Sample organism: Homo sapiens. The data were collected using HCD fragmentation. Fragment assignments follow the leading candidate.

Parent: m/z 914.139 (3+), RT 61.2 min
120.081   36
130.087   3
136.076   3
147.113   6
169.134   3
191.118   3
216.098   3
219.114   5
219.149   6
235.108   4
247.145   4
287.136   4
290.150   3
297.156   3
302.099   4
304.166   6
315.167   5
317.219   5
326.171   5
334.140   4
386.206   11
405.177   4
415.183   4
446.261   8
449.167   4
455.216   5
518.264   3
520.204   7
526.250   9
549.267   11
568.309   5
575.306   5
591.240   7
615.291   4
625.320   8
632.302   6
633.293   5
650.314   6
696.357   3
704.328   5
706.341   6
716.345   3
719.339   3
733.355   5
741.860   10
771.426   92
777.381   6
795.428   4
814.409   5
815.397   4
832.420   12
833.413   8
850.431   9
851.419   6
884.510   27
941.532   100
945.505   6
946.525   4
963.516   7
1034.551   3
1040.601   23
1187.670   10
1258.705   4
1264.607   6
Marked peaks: y(1) (147.11), y(3) (317.22), y(4) (446.26), y(5) (575.31), y(7) (771.43), y(8) (884.51), y(9) (941.53), y(10) (1040.60), y(11) (1187.67), y(12) (1258.71), b(3) (315.17), b(4) (386.21), b(5) (549.27), b(6) (650.31), b(8) (850.43), b(9) (963.52), b(10) (1034.55), b(12) (1264.61), y(1)-NH3 (130.09), b(3)-H2O (297.16), b(6)-H2O (632.30), b(6)-NH3 (633.29), b(7)-H2O (719.34), b(8)-H2O (832.42), b(8)-NH3 (833.41), b(9)-H2O (945.51), int(FA-CO) (191.12), int(SQ) (216.10), int(FA) (219.11), int(FV-CO) (219.15), int(AY) (235.11), int(FV) (247.15), int(SQA) (287.14), int(FAA) (290.15), int(ADD) (302.10), int(FVG) (304.17), int(PVE) (326.17), int(DFA) (334.14), int(DFAA) (405.18), int(IADD) (415.18), int(ADDF) (449.17), int(PVEE) (455.22), int(PVEEA) (526.25), int(PVEEAV) (625.32), imm F (120.08), imm Y (136.08)
Ranking: {"VSQAYTSIIADDFAAFVGLPVEEAVK": "secure"}
Formula: C126H194N28O40
Calculated mass: 2739.4007 Da
Intensity explained: 85%
Cleavages seen: 18 of 25